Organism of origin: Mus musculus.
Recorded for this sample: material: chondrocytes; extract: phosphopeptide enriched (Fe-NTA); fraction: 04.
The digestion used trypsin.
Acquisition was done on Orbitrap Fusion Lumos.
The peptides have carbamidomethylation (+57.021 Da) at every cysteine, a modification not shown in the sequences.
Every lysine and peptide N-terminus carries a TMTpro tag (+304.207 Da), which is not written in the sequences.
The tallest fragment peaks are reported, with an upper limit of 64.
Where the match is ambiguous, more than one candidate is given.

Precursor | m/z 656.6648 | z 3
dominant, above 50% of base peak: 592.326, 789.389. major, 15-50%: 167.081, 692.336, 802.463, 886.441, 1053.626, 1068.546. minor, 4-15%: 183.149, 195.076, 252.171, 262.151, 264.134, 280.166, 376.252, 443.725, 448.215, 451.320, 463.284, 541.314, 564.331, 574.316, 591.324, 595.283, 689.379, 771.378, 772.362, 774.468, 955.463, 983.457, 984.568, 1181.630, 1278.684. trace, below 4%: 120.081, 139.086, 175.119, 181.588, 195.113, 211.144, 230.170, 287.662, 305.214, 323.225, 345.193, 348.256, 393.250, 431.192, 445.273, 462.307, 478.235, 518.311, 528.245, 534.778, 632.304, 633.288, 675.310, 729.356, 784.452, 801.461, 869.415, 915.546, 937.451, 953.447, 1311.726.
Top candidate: ASEPLLS(+79.97)PPPFGESR, probability 0.99
Formula: C79[13C]7H136N19[15N]2O29P | Monoisotopic mass: 1966.9726 Da | Cleavages seen: 13 of 14 | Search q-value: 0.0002 | Protein match: Histone-lysine N-methyltransferase 2D (Kmt2d, Q6PDK2) | Position in protein: 2225-2239 | Precursor neutral mass: 1966.973 Da | Order taken from the database: G12-E13
Labelled peaks:
120.081 → immonium F
175.119 → y1
183.149 → int. PL-CO
195.113 → int. PP
211.144 → int. PL
262.151 → y2
305.214 → tag ion
348.256 → a1
376.252 → b1
431.192 → y4-NH3
443.725 → y8 2+
445.273 → b2-H2O
448.215 → y4
463.284 → b2
478.235 → y9-H3PO4 2+
528.245 → int. PPFGE
534.778 → y10-H3PO4 2+
564.331 → a3
574.316 → b3-H2O
591.324 → y11-H3PO4 2+
592.326 → b3
595.283 → y5
675.310 → y6-NH3
689.379 → b4
692.336 → y6
771.378 → y7-H2O
772.362 → y7-NH3
774.468 → a5
784.452 → b5-H2O
789.389 → y7
802.463 → b5
869.415 → y8-NH3
886.441 → y8
915.546 → b6
955.463 → y9-H3PO4
984.568 → b7-H3PO4
1068.546 → y10-H3PO4
1181.630 → y11-H3PO4
1278.684 → y12-H3PO4